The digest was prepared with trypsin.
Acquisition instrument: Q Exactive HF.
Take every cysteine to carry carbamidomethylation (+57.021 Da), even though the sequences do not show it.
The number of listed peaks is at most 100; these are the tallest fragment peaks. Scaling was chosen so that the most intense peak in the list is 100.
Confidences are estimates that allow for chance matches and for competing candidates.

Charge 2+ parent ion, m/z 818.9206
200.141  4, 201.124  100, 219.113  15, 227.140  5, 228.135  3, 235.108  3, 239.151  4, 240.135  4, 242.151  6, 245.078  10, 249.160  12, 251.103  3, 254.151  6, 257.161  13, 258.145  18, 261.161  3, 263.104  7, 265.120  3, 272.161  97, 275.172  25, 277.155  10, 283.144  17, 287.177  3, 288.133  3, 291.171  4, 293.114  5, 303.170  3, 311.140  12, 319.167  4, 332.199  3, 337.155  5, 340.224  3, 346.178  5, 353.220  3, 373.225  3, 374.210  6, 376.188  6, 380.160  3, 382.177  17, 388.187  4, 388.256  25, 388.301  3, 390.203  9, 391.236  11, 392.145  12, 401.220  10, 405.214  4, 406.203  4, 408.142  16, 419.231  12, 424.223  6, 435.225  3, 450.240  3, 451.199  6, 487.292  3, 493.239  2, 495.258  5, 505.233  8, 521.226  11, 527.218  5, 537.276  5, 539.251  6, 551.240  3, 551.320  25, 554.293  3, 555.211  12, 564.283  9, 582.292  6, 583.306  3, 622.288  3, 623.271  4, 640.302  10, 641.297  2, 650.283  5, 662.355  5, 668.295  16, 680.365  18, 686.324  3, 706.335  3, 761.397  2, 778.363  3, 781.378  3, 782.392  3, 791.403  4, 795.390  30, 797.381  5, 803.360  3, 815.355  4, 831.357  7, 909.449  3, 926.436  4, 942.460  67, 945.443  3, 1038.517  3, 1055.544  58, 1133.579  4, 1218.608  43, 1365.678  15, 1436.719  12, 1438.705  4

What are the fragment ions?
275.172	y2 +QK
388.256	y3 +L
551.320	y4 +Y
680.365	y5 +E
795.390	y6 +D
942.460	y7 +F
1055.544	y8 +L
1218.608	y9 +Y
1365.678	y10 +F
1436.719	y11 +A
201.124	b2 +SL
272.161	b3 +A
419.231	b4 +F
582.292	b5 +Y
257.161	y2-H2O
258.145	y2-NH3
662.355	y5-H2O
778.363	y6-NH3
1038.517	y8-NH3
254.151	b3-H2O
401.220	b4-H2O
564.283	b5-H2O
391.236	a4
219.113	int(AF)
235.108	int(FD-CO)
242.151	int(LQ)
245.078	int(DE)
249.160	int(YL-CO)
261.161	int(LF)
263.104	int(FD)
265.120	int(EY-CO)
277.155	int(YL)
283.144	int(FY-CO)
293.114	int(EY)
311.140	int(FY)
332.199	int(LAF)
376.188	int(LFD)
382.177	int(AFY)
392.145	int(FDE)
405.214	int(YLQ)
408.142	int(DEY)
424.223	int(FYL)
495.258	int(LAFY)
505.233	int(LFDE)
521.226	int(DEYL)
539.251	int(YLFD)
555.211	int(FDEY)

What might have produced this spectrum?
SLAFYLFDEYLQK, confident, 99%

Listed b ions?
b2, b3, b4 and b5.

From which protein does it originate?
Ferritin (LOC113510017, A0A6J3C1B1), residues 223 to 235 (other genes whose proteins hold it: 1).

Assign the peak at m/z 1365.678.
The ion at m/z 1365.678 is y10, corresponding to the last 10 residues (FYLFDEYLQK), charge 1+.

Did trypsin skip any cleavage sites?
No.